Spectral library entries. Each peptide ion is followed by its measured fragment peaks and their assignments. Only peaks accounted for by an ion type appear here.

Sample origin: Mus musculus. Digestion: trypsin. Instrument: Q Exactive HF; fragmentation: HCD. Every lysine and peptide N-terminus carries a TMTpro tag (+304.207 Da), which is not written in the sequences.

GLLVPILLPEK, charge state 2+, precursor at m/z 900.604
183.150	4	int. PI-CO
211.145	7	int. PI
305.214	3	intact tag
324.229	8	int. PIL
447.327	7	a2
451.322	30	y1
475.323	44	b2
560.414	7	a3
588.408	83	b3
659.482	13	a4
677.420	100	y3
687.477	91	b4
790.504	18	y4
897.616	8	b6
1010.697	5	b7
1113.725	21	y7
Estimated probability: 99%

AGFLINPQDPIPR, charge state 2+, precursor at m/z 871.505
112.087	1	immonium R-NH3
175.119	4	y1
255.146	16	y2-NH3
272.172	10	y2
305.215	6	intact tag
341.146	5	int. PQD
348.257	2	a1
376.252	5	b1
433.274	2	b2
465.283	1	y4-NH3
482.310	100	y4
552.349	2	a3
580.344	13	b3
693.428	12	b4
806.512	7	b5
822.445	1	y7
892.558	2	a6
919.467	2	y8-NH3
920.558	10	b6
936.492	2	y8
1049.573	2	y9
1260.697	6	b9
1366.746	5	y12
Estimated probability: 99%

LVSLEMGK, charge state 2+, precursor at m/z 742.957
305.215	32	intact tag
330.167	3	int. SLE
390.304	40	a1
418.299	100	b1
429.235	1	int. VSLE
451.321	19	y1
489.373	9	a2
508.343	40	y2
517.368	54	b2
576.407	4	a3
586.390	13	b3-H2O
604.401	46	b3
639.384	45	y3
689.490	9	a4
699.475	11	b4-H2O
717.486	22	b4
750.418	6	y4-H2O
768.428	26	y4
818.533	7	a5
828.519	1	b5-H2O
846.529	62	b5
881.512	19	y5
949.572	1	a6
950.534	3	y6-H2O
968.544	36	y6
977.569	17	b6
1034.593	8	b7
1049.602	1	y7-H2O
1067.613	24	y7
Estimated probability: 99%

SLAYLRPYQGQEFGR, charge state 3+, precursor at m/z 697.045
101.072	6	immonium Q
112.088	12	immonium R-NH3
120.081	20	immonium F
136.076	25	immonium Y
158.093	16	y1-NH3
175.119	32	y1
186.088	5	int. QG
215.115	7	y2-NH3
232.141	5	y2
233.129	8	int. PY-CO
261.124	3	int. PY
305.215	14	intact tag
348.193	2	int. LAY
362.184	8	y3-NH3
379.210	32	y3
389.183	5	int. PYQ
392.247	11	b1
504.813	9	b6^2+
505.333	9	b2
508.253	6	y4
548.374	2	a3
576.369	36	b3
634.871	2	b8^2+
636.313	3	y5
675.852	6	y11^2+
693.335	15	y6
711.438	3	a4
727.412	2	b10^2+
739.434	25	b4
757.385	3	y12^2+
791.441	9	b11^2+
792.902	6	y13^2+
804.366	3	y7-NH3
821.395	10	y7
849.445	6	y14^2+
852.519	4	b5
855.965	7	b12^2+
984.457	11	y8
991.591	7	b6-NH3
1064.482	11	y9-NH3
1081.510	100	y9
1220.583	15	y10-NH3
1333.670	12	y11-NH3
1496.730	11	y12-NH3
1567.772	12	y13-NH3
1680.851	5	y14-NH3
Estimated probability: 99%

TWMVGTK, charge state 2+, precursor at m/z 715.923
159.092	3	immonium W
290.132	2	int. WM-CO
305.215	29	intact tag
318.128	8	int. WM
378.268	15	a1
406.263	84	b1
451.321	43	y1
552.369	21	y2
564.349	23	a2
574.333	17	b2-H2O
591.381	4	y3-H2O
592.344	71	b2
609.391	100	y3
690.447	2	y4-H2O
695.389	32	a3
705.373	4	b3-H2O
706.912	2	prec-H2O^2+
708.460	46	y4
723.385	97	b3
794.457	11	a4
822.453	60	b4
839.501	27	y5
879.476	17	b5
952.528	2	a6
980.520	14	b6
1025.580	19	y6
Estimated probability: 99%

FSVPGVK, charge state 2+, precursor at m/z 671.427
120.081	6	immonium F
305.215	24	intact tag
424.289	12	a1
451.321	39	y1
452.284	25	b1
511.321	2	a2
521.305	8	b2-H2O
539.317	44	b2
550.390	7	y2
607.413	7	y3
610.390	19	a3
620.374	11	b3-H2O
638.386	31	b3
686.453	2	y4-H2O
704.465	100	y4
792.461	2	b5
803.534	5	y5
863.535	2	a6
890.565	4	y6
891.530	4	b6
Estimated probability: 99%